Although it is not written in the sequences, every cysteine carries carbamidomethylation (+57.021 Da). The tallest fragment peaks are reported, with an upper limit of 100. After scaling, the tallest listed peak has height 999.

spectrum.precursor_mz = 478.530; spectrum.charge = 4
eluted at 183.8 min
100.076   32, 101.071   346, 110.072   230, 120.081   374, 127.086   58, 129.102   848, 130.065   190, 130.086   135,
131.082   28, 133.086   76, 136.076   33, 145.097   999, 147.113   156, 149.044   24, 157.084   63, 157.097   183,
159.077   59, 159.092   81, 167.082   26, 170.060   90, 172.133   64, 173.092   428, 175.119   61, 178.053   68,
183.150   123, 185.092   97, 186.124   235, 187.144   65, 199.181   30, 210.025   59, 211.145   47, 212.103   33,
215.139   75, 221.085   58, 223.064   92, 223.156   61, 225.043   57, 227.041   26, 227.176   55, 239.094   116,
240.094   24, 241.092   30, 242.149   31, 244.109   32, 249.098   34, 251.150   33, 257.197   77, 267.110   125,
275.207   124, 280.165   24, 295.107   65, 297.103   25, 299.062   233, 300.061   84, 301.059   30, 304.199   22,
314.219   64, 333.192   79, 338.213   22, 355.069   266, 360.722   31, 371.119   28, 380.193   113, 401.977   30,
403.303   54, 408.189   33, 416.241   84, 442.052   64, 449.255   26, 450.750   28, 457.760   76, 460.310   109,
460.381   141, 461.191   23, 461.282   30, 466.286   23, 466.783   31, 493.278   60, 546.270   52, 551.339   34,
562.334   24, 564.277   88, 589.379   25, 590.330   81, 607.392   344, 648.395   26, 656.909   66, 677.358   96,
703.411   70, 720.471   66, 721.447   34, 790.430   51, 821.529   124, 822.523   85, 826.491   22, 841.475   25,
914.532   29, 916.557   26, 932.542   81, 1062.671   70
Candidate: TASPLEHILQTLFGKKK
Confidence: confident, 99%
Other possibilities: none found
PTMs: none
Elemental formula: C88H147N23O24
Monoisotopic mass: 1910.0989 Da
Bonds covered: 10 of 16
Protein's organism: Homo sapiens
Stretches of unproven order: T1-A2, P4-E6, H7-I8, L9-Q10, F13-G14
Ions assigned:
  101.071 imm Q
  110.072 imm H
  120.081 imm F
  129.102 y1-H2O
  130.086 y1-NH3
  145.097 a2
  147.113 y1
  173.092 b2
  257.197 y2-H2O
  275.207 y2
  304.199 y5++
  314.219 internal-GKK
  333.192 internal-FGK
  380.193 internal-LEH
  403.303 y3
  466.286 y8-H2O++
  466.783 y8-NH3++
  493.278 internal-LEHI
  551.339 y14+++
  590.330 internal-PLEHI
  607.392 y5
  648.395 y11-NH3++
  656.909 y11++
  703.411 internal-PLEHIL
  720.471 y6
  821.529 y7
  826.491 y14++
  1062.671 y9

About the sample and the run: The sample analysed here came from Homo sapiens. Experimental condition: material: peripheral blood mononuclear cells; treatment: inflammatory stimulation; extract: nuclear proteins; method: Q Exactive LC-MS/MS. Digest: trypsin. How were the ions fragmented? By HCD.